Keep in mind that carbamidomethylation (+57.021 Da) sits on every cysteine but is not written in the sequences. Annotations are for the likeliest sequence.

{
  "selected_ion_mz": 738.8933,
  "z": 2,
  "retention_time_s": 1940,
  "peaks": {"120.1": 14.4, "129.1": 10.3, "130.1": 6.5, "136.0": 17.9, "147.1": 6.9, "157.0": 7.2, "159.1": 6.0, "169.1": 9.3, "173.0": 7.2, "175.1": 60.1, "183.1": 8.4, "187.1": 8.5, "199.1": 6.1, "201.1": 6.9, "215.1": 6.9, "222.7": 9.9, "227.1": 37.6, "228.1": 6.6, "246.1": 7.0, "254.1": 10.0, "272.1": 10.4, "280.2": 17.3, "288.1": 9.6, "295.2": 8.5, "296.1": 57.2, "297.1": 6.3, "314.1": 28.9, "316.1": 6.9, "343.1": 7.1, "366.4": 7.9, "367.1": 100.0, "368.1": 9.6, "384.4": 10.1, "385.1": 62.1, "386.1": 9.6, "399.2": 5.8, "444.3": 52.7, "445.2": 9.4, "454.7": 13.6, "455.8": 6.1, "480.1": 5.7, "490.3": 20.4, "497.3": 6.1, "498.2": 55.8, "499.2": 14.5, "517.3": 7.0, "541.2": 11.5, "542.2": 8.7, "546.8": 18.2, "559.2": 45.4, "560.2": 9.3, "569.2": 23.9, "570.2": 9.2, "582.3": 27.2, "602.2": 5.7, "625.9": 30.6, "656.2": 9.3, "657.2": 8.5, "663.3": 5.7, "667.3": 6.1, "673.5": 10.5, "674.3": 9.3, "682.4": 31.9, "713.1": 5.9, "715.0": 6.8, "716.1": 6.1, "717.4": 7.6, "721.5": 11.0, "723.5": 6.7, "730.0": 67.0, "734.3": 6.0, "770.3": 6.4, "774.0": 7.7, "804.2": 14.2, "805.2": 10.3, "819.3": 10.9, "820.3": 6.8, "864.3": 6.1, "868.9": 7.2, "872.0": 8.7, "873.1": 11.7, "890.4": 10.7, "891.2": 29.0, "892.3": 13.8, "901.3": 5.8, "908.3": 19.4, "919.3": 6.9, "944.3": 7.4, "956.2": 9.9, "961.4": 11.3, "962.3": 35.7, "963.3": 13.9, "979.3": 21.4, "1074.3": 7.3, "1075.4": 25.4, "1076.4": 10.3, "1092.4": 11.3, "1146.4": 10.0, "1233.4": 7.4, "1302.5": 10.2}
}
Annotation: 175.1 is y1 +R, 444.3 is y3 +LR, 559.2 is y4 +D, 674.3 is y5 +D, 908.3 is y7 +SF, 454.7 is y7^2+, 979.3 is y8 +A, 490.3 is y8^2+, 1092.4 is y9 +L, 546.8 is y9^2+, 582.3 is y10^2+ +A, 625.9 is y11^2+ +S, 682.4 is y12^2+ +L, 227.1 is b2 +(+42.01)-AL, 314.1 is b3 +S, 385.1 is b4 +A, 498.2 is b5 +L, 569.2 is b6 +A, 656.2 is b7 +S, 1146.4 is b11, 1302.5 is b12 +R, 157.0 is y1-18, 961.4 is y8-18, 1075.4 is y9-17, 296.1 is b3-18, 367.1 is b4-18, 480.1 is b5-18, 199.1 is a2, 541.2 is y4-18 or a6, 890.4 is y7-18 or a9, 730.0 is precursor-18^2+, 120.1 is imm(F), 368.1 is b4-18 iso1, 386.1 is b4 iso1, 445.2 is y3 iso1, 499.2 is b5 iso1, 560.2 is y4 iso1, 570.2 is b6 iso1, 1076.4 is y9-17 iso1
Candidate: (+42.01)-ALSALASFDDLRR - almost certain, 99%
PTMs: acetylation on the N-terminus
Molecular formula: C64H105N19O21
Theoretical neutral mass: 1475.7732 Da
Intensity explained: 64%
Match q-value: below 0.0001
Source protein: Rac GTPase-activating protein 1 (tum, Q9N9Z9)
Protein positions: 2-14
Species: Drosophila melanogaster

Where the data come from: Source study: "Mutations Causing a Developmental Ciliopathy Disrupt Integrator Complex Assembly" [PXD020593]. The study's record names Drosophila melanogaster and Homo sapiens. Experimental condition: strain: S2. The protein sample was treated with trypsin for digestion. Acquisition was done on Orbitrap Fusion. Fragments were measured at unit resolution, so match them within 0.5 m/z.